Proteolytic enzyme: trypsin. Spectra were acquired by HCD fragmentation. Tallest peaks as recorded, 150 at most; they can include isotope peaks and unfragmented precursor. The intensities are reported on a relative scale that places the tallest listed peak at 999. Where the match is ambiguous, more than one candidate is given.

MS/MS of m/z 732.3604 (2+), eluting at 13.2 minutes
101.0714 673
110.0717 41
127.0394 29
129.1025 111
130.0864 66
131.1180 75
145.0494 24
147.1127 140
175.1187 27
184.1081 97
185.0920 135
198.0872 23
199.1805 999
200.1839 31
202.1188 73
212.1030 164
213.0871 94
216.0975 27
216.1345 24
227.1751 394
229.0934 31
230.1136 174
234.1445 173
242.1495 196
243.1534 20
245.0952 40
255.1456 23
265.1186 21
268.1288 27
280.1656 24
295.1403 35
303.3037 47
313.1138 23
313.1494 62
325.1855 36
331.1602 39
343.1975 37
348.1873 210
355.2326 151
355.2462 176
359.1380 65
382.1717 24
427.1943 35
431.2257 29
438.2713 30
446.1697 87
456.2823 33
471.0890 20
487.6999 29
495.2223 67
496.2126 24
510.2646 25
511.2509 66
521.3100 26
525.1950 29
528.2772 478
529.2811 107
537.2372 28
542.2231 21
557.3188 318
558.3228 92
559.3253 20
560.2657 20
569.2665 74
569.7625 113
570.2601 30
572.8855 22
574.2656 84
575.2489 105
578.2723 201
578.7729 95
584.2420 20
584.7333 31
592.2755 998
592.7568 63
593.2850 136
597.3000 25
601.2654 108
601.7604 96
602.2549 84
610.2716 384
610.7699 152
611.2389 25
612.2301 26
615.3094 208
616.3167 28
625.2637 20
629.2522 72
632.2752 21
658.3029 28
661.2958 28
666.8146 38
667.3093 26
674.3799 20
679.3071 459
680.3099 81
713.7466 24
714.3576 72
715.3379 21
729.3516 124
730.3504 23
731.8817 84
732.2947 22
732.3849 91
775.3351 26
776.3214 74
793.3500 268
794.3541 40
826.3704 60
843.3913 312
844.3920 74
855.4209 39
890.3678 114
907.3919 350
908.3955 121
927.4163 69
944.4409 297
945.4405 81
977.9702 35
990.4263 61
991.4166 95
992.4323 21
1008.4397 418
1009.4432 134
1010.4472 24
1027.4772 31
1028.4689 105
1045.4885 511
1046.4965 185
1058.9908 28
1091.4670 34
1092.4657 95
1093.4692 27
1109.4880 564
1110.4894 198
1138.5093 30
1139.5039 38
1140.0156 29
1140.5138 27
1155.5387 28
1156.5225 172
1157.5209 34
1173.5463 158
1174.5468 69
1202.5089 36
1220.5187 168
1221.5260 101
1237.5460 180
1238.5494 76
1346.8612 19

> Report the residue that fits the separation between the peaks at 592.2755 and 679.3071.
The match is serine (S): gap 87.0316, residue mass 87.0320.

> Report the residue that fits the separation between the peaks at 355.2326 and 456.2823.
The match is threonine (T): gap 101.0497, residue mass 101.0477.

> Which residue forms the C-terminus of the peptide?
Lysine, i.e. K.

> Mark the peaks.
imm. Q (101.0714), y1-H2O (129.1025), y1-NH3 (130.0864), y1 (147.1127), internal SP (185.0920), internal TN-H2O (198.0872), a2 (199.1805), a2 iso1 (200.1839), internal QT-CO (202.1188), internal QT-H2O (212.1030), internal TN (216.0975), y2-H2O (216.1345), b2 (227.1751), internal NN (229.0934), internal QT (230.1136), y2 (234.1445), internal LQ (242.1495), internal LQ iso1 (243.1534), internal PM(+15.99) (245.0952), internal LQT-H2O (325.1855), y3-NH3 (331.1602), internal LQT (343.1975), y3 (348.1873), b3 (355.2326), internal PM(+15.99)N (359.1380), y4-CH4SO (431.2257), b4-H2O (438.2713), internal NSPM(+15.99) (446.1697), b4 (456.2823), y4 (495.2223), y9-NH3++ (496.2126), y5-CH4SO (528.2772), y5-CH4SO iso1 (529.2811), y5-H2O (574.2656), y5-NH3 (575.2489), y5 (592.2755), y11-H2O++ (610.2716), y11-H2O++ iso1 (610.7699), y6-CH4SO (615.3094), y6-CH4SO iso1 (616.3167), y6-H2O (661.2958), y12-H2O++ (666.8146), y6 (679.3071), y6 iso1 (680.3099), y7-CH4SO (729.3516), y7-CH4SO iso1 (730.3504), y7-H2O (775.3351), y7-NH3 (776.3214), y7 (793.3500), y7 iso1 (794.3541), y8-CH4SO (843.3913), y8-CH4SO iso1 (844.3920), b8-NH3 (855.4209), y8-NH3 (890.3678), y8 (907.3919), y8 iso1 (908.3955), y9-CH4SO (944.4409), y9-CH4SO iso1 (945.4405), y9-H2O (990.4263), y9-NH3 (991.4166), y9 (1008.4397), y9 iso1 (1009.4432), y9 iso2 (1010.4472), y10-CH4SO (1045.4885), y10-CH4SO iso1 (1046.4965), y10-H2O (1091.4670), y10-NH3 (1092.4657), y10-NH3 iso1 (1093.4692), y10 (1109.4880), y10 iso1 (1110.4894), y11-CH4SO (1173.5463), y11-CH4SO iso1 (1174.5468), y11-NH3 (1220.5187), y11-NH3 iso1 (1221.5260), y11 (1237.5460), y11 iso1 (1238.5494)

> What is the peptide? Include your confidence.
- LLQTTNNSPM(+15.99)NSK 0.99

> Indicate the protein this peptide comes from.
GTP-binding protein 1 (GTPBP1, O00178), residues 573 to 585.

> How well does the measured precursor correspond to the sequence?
Using the theoretical m/z of 732.3616, one obtains an error of -1.6 ppm.

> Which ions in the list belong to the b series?
b2, b3 and b4.